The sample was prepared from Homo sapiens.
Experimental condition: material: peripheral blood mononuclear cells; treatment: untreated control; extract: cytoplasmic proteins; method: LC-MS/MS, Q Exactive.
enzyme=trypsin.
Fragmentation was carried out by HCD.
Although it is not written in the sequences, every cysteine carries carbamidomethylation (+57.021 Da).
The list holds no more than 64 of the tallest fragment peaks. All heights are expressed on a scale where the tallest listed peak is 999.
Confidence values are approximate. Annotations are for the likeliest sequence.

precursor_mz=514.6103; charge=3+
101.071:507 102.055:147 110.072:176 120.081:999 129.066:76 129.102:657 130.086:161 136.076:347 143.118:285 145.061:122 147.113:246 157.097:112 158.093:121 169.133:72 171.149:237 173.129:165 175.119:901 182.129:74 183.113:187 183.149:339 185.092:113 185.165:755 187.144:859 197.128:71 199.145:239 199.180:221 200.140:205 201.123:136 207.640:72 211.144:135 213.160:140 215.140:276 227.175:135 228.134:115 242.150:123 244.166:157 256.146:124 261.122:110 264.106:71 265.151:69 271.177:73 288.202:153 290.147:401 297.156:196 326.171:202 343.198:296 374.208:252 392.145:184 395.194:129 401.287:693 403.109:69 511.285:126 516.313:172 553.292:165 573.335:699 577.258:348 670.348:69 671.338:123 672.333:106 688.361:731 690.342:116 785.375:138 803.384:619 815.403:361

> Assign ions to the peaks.
- y1 +R, 175.119
- y2 +I, 288.202
- y3 +L, 401.287
- y4 +D, 516.313
- y5 +G, 573.335
- y6 +N(+0.98), 688.361
- y7 +D, 803.384
- b2 +TL, 215.140
- b3 +Q, 343.198
- y1-NH3, 158.093
- y2-NH3, 271.177
- y6-H2O, 670.348
- y6-NH3, 671.338
- y7-H2O, 785.375
- b2-H2O, 197.128
- b3-NH3, 326.171
- b5-H2O, 511.285
- a2, 187.144
- internal DN(+0.98)GD, 403.109
- Q immonium, 101.071

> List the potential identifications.
TLQVSPLDN(+0.98)GDLIR
Estimated confidence: 99%

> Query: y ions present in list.
y1, y2, y3, y4, y5, y6 and y7.

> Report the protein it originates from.
Tyrosine-protein phosphatase non-receptor type 6 (PTPN6, P29350), residues 394 to 407.

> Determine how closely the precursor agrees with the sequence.
The mass error is -0.4 ppm, as the calculated m/z is 514.6105.